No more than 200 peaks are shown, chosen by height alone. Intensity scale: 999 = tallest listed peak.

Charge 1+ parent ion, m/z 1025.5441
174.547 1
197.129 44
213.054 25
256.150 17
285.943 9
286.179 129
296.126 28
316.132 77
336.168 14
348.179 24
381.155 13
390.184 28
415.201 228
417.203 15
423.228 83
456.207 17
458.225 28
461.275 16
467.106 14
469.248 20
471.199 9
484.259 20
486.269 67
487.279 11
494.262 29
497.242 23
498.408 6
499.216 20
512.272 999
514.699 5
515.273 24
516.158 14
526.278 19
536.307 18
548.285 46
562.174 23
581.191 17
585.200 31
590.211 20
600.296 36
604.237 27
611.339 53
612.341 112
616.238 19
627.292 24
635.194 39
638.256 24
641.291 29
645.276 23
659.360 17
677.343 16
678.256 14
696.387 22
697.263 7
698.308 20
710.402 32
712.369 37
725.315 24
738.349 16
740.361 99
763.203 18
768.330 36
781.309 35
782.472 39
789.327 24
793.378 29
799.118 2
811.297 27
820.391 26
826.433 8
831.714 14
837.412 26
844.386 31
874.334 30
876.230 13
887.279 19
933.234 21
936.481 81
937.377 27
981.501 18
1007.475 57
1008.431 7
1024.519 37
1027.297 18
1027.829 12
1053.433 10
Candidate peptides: {"WEVVPEPVA": 0.99}
Modified residues: none
Formula: C49H72N10O14
Mass error: +13.5 ppm
Intensity explained: 53%
Bonds covered: 7 of 8
Protein's organism: Homo sapiens
Neutral mass: 1024.537 Da
Residues the ladder does not order: W1-E2
Ion assignments: 286.179 [y3], 512.272 [y5], 710.402 [y7], 316.132 [b2], 415.201 [b3], 611.339 [b5], 740.361 [b6], 837.412 [b7], 936.481 [b8], 494.262 [y5-H2O], 712.369 [a6], 197.129 [int. VP], 423.228 [int. VPEP]

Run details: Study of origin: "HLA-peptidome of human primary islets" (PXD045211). The analysed material came from Homo sapiens. Sample details: material: pancreatic islets; clinical group: non-diabetic donor; treatment: none (untreated); extract: HLA class I-bound peptides (W6/32 immunoprecipitation). No protease digestion was performed before the peptides were measured. MS/MS acquired on timsTOF SCP.